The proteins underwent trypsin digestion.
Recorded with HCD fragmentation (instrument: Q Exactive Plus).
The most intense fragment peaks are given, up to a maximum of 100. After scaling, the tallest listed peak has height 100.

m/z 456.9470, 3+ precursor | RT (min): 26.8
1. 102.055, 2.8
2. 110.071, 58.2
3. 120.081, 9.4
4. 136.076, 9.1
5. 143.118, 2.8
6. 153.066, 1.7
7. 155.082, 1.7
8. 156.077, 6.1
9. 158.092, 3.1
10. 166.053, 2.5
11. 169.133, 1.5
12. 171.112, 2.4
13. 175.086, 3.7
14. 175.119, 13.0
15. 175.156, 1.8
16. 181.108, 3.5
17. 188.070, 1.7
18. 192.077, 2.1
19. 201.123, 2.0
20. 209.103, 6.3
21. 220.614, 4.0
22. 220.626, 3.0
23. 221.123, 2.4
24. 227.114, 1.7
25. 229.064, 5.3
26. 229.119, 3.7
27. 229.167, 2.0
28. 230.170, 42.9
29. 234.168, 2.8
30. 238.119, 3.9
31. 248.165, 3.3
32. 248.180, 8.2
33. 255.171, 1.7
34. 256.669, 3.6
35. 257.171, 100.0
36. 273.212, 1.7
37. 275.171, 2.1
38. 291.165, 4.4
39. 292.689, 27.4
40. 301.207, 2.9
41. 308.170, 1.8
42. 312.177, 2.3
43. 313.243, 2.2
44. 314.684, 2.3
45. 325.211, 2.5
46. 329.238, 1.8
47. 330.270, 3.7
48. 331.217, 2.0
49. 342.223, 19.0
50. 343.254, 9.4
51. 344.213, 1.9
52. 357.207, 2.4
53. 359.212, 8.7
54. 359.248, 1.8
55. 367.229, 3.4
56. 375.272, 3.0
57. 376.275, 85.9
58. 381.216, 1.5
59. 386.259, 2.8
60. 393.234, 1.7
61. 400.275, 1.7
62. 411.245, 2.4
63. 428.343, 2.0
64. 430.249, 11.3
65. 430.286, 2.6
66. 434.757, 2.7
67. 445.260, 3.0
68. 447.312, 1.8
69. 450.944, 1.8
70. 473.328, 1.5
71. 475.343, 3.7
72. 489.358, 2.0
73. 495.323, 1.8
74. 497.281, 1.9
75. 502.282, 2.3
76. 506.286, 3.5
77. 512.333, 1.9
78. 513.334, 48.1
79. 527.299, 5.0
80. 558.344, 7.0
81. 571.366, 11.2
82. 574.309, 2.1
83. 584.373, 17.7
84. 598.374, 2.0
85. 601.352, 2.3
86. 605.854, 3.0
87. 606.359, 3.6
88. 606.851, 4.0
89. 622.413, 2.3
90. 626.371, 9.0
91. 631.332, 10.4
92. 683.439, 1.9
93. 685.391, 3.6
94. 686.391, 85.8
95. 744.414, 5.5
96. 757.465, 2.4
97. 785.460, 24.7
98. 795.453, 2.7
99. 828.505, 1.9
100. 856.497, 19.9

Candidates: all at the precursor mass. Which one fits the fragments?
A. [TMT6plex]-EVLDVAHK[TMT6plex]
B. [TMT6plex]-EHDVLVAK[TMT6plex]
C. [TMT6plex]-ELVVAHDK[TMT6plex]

Candidate A, [TMT6plex]-EVLDVAHK[TMT6plex].

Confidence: 0.99
Peak identities:
y1 376.275
y2 513.334
y2++ 257.171
y3 584.373
y3++ 292.689
y4 683.439
y4++ 342.223
b1 359.212
b3 571.366
b4 686.391
b5 785.460
b6 856.497
b7++ 497.281
y1-NH3 359.248
y2-H2O 495.323
a1 331.217
a2 430.286
a5 757.465
a6 828.505
parent-H2O+++ 450.944
int(VA-CO) 143.118
int(VA) 171.112
int(AH-CO) 181.108
int(LD-CO) 201.123
int(AH) 209.103
int(LD) 229.119
int(VAH) 308.170
Imm-E 102.055
Imm-H 110.071
intact tag 230.170